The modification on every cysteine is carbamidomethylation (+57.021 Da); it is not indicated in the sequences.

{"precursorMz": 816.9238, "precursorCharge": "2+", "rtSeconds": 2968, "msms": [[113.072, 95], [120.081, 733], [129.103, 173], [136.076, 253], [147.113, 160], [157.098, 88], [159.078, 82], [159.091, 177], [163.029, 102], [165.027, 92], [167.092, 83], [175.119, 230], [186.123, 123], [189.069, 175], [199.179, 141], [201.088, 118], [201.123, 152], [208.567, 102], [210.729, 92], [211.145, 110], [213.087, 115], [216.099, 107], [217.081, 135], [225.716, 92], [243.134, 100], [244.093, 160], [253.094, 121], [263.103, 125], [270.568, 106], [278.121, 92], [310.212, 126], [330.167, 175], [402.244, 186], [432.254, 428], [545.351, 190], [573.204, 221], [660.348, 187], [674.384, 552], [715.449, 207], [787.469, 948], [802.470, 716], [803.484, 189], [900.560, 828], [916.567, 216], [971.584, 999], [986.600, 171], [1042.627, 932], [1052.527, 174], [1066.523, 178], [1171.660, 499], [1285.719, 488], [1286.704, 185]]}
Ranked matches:
1. GMGTNEAAIIEILSGR via the M+1 peak	0.90
Molecular formula: C68H118N20O24S
Share of listed intensity explained: 54%
Peak identities: int GT = 159.078 | y1 = 175.119 | b2 = 189.069 | int EA = 201.088 | int LS = 201.123 | int TN = 216.099 | int IE = 243.134 | int NE = 244.093 | y4 = 432.254 | y5 = 545.351 | b6-NH3 = 573.204 | y6 = 674.384 | y7 = 787.469 | y8 = 900.560 | y9 = 971.584 | y10 = 1042.627 | y11 = 1171.660 | y12 = 1285.719

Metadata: The biological source of the sample is Homo sapiens. Method used for fragmentation: HCD.